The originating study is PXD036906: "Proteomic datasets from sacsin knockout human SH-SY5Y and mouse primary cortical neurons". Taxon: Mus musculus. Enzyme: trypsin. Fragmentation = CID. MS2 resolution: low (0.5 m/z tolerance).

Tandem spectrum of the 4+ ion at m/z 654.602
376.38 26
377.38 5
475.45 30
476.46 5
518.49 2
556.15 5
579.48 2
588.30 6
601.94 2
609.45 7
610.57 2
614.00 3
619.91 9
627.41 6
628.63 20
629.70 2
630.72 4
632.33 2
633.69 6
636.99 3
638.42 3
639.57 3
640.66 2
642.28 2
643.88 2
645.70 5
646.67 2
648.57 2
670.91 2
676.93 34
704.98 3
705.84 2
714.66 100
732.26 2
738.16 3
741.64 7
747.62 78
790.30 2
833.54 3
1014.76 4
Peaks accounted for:
y1: 376.38
y1 iso1: 377.38
y2: 475.45
y2 iso1: 476.46
b14^3+: 676.93
b15^3+: 714.66
b16^3+: 747.62
b11^2+: 833.54
b14^2+: 1014.76
Best match: (tmt)-C(cam)YRDHLHEVLLC(cam)SDLVK(tmt) [fairly high]
Monoisotopic mass: 2614.3765 Da | Explained intensity: 70% | Backbone bonds with an ion: 4 of 16 | Protein's organism: Mus musculus | Observed mass: 2614.379 Da | Order taken from the database: C1-L11, C12-D14